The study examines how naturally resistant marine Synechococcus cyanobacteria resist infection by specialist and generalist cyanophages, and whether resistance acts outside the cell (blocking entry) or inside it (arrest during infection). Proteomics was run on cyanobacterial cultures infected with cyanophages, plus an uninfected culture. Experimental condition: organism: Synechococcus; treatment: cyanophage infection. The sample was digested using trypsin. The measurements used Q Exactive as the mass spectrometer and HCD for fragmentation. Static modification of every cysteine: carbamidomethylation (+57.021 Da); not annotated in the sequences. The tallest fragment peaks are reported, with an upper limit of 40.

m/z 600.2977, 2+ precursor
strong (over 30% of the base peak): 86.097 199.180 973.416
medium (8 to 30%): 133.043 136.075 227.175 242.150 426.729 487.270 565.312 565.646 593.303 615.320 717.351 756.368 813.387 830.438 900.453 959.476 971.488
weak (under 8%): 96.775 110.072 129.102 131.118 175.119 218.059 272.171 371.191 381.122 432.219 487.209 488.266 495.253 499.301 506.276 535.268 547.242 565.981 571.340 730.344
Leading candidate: IICGYSAYPR [70%] or LICGYSAYPR [25%]
The I/L forms fit the peaks equally well.
Annotated peaks for the leading candidate:
86.097	imm L/I
133.043	imm C(cam)
136.075	imm Y
175.119	y1
199.180	a2
218.059	internal CG
227.175	b2
272.171	y2
381.122	internal CGY
487.209	y8^2
506.276	y4
593.303	y5
756.368	y6
813.387	y7
973.416	y8